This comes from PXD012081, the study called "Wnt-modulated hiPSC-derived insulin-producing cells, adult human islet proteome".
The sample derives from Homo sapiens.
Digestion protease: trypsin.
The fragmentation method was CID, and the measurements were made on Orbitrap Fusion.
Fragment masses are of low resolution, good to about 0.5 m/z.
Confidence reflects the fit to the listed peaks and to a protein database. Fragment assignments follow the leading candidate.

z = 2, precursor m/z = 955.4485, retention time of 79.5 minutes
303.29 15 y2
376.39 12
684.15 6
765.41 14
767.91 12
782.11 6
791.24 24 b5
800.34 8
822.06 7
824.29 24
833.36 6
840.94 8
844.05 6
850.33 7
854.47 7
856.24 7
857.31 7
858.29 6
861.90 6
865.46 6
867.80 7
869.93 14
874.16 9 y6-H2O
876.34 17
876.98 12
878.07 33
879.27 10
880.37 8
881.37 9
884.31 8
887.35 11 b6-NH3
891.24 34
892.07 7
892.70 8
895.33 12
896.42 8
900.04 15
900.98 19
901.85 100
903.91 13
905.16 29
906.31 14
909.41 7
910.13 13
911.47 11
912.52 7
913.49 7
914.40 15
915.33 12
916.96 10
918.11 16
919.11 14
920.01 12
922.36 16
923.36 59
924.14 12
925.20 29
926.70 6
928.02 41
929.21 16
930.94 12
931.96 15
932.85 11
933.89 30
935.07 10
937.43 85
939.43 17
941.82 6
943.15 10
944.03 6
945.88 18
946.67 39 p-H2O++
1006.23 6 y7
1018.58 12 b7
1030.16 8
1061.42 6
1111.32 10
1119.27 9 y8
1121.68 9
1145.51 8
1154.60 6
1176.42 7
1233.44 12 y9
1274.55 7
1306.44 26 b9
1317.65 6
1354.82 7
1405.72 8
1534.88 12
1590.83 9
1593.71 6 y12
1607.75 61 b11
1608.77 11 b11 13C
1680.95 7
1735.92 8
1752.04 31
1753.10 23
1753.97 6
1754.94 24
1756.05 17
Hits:
1) (tmt)-SC(cam)SLNLNC(cam)QWDQR, probability 0.90
Monoisotopic mass: 1908.8774 Da | Precursor error: +2.7 ppm | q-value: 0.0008 | Observed mass: 1908.882 Da | Stretches of unproven order: C2-L4, C8-Q9, W10-D11, Q12-R13